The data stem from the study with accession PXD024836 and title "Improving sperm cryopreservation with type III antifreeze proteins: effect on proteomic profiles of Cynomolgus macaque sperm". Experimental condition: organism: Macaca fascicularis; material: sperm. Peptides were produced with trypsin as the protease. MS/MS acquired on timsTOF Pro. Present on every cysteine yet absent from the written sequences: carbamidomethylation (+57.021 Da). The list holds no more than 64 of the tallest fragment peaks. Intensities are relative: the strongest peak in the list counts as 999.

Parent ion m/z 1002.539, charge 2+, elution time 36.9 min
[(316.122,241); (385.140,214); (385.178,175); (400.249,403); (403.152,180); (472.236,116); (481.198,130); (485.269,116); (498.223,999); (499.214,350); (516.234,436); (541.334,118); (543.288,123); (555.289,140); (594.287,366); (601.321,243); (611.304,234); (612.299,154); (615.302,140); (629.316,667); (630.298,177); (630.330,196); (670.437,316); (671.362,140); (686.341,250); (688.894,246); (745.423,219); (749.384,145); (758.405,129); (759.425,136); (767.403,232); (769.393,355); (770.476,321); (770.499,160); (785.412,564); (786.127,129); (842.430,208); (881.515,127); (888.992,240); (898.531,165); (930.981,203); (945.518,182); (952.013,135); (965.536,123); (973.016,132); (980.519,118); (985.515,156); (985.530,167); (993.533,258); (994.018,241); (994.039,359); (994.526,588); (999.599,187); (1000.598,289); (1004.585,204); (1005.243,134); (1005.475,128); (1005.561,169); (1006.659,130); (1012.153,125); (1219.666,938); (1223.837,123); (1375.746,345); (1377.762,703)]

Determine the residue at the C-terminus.
Lysine [K].

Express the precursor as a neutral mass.
Multiplying (m/z − 1.00728) by 2 gives a neutral mass of 2003.063 Da.

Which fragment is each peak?
400.25 y4, 770.48 y7, 898.53 y8, 999.60 y9, 1219.67 y11, 1375.75 y13, 945.52 y18++, 316.12 b3, 403.15 b4, 516.23 b5, 629.32 b6, 686.34 b7, 785.41 b8, 842.43 b9, 1005.48 b10, 881.52 y8-NH3, 601.32 y11-H2O++, 385.14 b4-H2O, 498.22 b5-H2O, 499.21 b5-NH3, 611.30 b6-H2O, 612.30 b6-NH3, 767.40 b8-H2O, 993.53 parent-H2O++, 994.04 parent-NH3++

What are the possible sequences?
NNSSLIGVGYTQTLRPGVK
Estimated confidence: very strong

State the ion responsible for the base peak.
m/z 498.223 is labelled b5-H2O, which refers to the first 5 residues (NNSSL), charge 1+ after loss of water.

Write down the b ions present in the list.
b3, b4, b5, b6, b7, b8, b9 and b10.

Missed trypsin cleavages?
None.

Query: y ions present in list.
y4, y7, y8, y9, y11, y13 and y18.